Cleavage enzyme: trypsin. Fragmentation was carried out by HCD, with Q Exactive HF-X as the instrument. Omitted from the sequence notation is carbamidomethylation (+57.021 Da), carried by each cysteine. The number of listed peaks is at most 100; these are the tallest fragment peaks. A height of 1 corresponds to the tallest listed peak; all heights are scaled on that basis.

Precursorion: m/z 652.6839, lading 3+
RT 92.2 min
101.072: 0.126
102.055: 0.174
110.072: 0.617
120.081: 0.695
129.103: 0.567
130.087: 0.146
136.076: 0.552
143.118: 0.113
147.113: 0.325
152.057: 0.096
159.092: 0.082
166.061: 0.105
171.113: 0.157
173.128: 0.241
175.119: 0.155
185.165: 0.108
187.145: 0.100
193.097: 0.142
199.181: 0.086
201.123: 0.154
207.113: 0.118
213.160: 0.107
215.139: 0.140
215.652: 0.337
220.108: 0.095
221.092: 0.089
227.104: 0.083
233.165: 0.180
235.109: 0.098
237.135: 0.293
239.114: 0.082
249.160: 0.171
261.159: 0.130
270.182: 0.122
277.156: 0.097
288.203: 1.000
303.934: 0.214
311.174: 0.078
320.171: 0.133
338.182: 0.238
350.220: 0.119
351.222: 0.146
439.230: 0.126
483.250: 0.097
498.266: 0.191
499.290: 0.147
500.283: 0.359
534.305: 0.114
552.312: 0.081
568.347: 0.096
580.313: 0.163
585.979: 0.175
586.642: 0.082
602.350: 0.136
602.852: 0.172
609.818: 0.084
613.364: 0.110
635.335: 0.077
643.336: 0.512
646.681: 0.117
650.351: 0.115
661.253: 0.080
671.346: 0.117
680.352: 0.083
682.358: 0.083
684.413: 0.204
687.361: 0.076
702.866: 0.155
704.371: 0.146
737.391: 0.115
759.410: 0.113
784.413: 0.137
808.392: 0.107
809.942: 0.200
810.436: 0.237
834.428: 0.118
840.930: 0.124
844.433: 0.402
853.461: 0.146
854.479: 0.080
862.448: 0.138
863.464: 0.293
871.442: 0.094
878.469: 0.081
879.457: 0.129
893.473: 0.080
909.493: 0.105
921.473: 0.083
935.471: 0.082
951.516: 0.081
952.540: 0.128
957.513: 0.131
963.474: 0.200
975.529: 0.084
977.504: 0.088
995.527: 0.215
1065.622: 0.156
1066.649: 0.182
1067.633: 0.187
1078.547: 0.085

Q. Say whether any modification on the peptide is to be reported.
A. Yes (deamidation on N15).

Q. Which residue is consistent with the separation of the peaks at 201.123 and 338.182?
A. The step is 137.059; histidine (H) has residue mass 137.059 and matches it.

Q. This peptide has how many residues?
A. It contains 17 residues.

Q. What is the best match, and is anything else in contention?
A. SLHTLFGDKLCAIPN(deam)LR
Match confidence: 0.98

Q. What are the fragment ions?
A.
175.119,y1+
288.203,y2+
500.283,y4+
613.364,y5+
684.413,y6+
844.433,y7+
957.513,y8+
702.866,y12++
759.410,y13++
809.942,y14++
878.469,y15++
585.979,y15+++
201.123,b2+
338.182,b3+
439.230,b4+
552.312,b5+
871.442,b8+
483.250,y4-NH3+
320.171,b3-H2O+
534.305,b5-H2O+
173.128,a2+
646.681,precursor-H2O+++
110.072,imm. H
120.081,imm. F